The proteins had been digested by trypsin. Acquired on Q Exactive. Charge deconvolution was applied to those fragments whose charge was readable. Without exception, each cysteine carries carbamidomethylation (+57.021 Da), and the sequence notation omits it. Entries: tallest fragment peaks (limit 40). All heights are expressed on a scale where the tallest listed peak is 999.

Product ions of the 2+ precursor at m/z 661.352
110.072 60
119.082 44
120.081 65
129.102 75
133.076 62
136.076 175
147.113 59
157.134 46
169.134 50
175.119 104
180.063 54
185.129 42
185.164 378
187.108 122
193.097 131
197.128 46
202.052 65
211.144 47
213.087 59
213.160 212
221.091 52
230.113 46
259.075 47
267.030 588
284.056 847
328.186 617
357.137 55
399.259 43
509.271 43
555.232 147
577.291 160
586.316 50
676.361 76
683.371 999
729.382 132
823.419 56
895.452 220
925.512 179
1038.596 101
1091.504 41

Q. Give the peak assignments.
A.
mz,ion
683.371,y6
328.186,b3
185.164,a2
895.452,y8
213.160,b2
129.102,y1-H2O
147.113,y1
586.316,y5

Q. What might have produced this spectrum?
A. {"IVDVPDPPENVK": "99%"}